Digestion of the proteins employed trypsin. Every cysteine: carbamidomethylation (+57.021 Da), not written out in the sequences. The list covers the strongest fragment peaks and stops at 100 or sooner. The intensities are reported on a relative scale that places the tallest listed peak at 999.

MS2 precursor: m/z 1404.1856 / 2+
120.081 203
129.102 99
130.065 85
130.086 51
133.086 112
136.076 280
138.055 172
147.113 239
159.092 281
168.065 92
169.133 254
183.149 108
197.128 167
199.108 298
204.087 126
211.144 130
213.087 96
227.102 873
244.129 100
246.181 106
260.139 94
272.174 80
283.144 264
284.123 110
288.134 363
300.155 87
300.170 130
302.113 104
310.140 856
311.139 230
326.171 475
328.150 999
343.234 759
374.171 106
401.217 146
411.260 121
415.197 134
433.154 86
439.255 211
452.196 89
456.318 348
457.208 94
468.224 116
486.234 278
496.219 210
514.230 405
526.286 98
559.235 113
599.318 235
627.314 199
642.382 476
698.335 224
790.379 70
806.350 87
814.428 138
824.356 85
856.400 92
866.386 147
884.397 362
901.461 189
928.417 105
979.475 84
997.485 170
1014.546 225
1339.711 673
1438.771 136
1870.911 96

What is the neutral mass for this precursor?
2806.357 Da, calculated as (m/z − 1.00728) × 2.

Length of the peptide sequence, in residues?
24 residues in total.

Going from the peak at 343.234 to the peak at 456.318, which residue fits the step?
Observed 113.084, residue mass 113.084, matched to leucine or isoleucine (L/I).

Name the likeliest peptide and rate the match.
YFPETWIWDMVPLDLSGDGELPVK (99%)

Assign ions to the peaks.
120.081: imm(F)
129.102: y1-H2O
130.086: y1-NH3
136.076: imm(Y)
147.113: y1
159.092: imm(W)
246.181: y2
283.144: a2
300.155: internal GEL
310.140: internal PET-H2O
311.139: b2
326.171: internal PLD
328.150: internal PET
343.234: y3
374.171: internal FPE
401.217: internal TWI
415.197: internal IWD
433.154: internal WDM
439.255: internal PLDL
456.318: y4
514.230: internal PETW
526.286: internal PLDLS
627.314: internal PETWI
642.382: y6
806.350: b6-H2O
814.428: y8
824.356: b6
901.461: y9
1014.546: y10
1339.711: y13
1438.771: y14
1870.911: y17